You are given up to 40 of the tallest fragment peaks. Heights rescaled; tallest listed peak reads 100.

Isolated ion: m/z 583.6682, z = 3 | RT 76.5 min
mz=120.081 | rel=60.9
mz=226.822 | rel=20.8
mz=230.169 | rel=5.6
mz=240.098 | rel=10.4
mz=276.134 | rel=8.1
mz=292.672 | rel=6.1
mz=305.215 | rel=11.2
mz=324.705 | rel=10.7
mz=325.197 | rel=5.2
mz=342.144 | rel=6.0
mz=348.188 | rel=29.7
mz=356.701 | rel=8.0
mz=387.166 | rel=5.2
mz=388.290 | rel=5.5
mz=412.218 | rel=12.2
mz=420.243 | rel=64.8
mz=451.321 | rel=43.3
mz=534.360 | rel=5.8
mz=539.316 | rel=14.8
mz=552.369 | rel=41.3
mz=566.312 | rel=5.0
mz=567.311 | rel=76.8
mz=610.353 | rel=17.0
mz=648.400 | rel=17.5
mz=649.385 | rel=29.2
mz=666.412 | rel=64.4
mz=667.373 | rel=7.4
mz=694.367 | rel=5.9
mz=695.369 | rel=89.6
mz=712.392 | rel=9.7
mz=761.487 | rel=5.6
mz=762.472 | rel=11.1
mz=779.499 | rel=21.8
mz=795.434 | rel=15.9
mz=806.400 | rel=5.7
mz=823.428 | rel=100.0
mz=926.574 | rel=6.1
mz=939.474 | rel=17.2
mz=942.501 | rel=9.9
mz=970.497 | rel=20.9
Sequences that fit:
1) [TMTpro]-DFQQFLNTK[TMTpro] (0.99)
Modified residues: a TMTpro tag on the N-terminus and a TMTpro tag on K9; Molecular formula: C68[13C]14H127N15[15N]4O22; Monoisotopic mass: 1747.9754 Da; Backbone bonds with an ion: 8 of 8; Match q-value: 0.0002; Protein: VWFA domain-containing protein (Bd2368, Q6MKM0); Species: Bdellovibrio bacteriovorus; Residues whose order the peaks leave open: none
Matched peaks: 120.081: imm F; 276.134: int FQ; 305.215: tag ion; 324.705: y3-H2O++; 325.197: y3-NH3++; 420.243: b1; 451.321: y1; 534.360: y2-H2O; 539.316: a2; 552.369: y2; 567.311: b2; 648.400: y3-H2O; 649.385: y3-NH3; 666.412: y3; 667.373: a3; 695.369: b3; 761.487: y4-H2O; 762.472: y4-NH3; 779.499: y4; 795.434: a4; 806.400: b4-NH3; 823.428: b4; 926.574: y5; 942.501: a5; 970.497: b5

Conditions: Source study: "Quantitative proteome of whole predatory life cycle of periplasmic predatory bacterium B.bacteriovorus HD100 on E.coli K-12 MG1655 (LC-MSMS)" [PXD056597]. The sample was taken from Bdellovibrio bacteriovorus HD100. Sample details: strain: HD100 and K-12 MG1655; material: cell pellet; genotype: wild type; medium: Ca/HEPES buffer. Digest: trypsin. The instrument used was Orbitrap Fusion Lumos.